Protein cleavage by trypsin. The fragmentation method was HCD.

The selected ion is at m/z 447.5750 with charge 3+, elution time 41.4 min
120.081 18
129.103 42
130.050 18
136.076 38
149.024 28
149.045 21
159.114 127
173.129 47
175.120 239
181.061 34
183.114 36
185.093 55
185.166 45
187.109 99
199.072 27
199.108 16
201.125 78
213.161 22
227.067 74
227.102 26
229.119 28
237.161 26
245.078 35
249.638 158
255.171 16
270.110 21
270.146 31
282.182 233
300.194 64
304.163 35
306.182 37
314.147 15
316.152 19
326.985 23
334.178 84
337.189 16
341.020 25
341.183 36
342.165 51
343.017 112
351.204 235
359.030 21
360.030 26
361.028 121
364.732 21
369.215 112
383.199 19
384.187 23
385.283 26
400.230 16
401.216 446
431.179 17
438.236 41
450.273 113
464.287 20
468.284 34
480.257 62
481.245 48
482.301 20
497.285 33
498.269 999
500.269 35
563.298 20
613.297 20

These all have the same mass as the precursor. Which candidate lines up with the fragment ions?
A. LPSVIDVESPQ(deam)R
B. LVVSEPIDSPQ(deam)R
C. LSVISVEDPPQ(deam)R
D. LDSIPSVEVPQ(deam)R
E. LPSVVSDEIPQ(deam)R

Answer: C
Matched b and y fragment ions: 3 for A, 4 for B, 8 for C, 5 for D and 3 for E.

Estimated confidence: very strong, 99%
What each peak is: 175.120 = y1 +R; 304.163 = y2 +Q(deam); 401.216 = y3 +P; 498.269 = y4 +P; 249.638 = y4 2+; 613.297 = y5 +D; 201.125 = b2 +LS; 300.194 = b3 +V; 384.187 = y3-NH3; 480.257 = y4-H2O; 481.245 = y4-NH3; 183.114 = b2-H2O; 282.182 = b3-H2O; 482.301 = b5-H2O; 173.129 = a2; 159.114 = internal-SV-CO; 185.166 = internal-VI-CO; 187.109 = internal-SV; 199.108 = internal-PQ(deam)-CO; 213.161 = internal-VI; 227.067 = internal-ED-H2O; 227.102 = internal-PQ(deam); 229.119 = internal-VE; 245.078 = internal-ED; 316.152 = internal-SVE; 431.179 = internal-SVED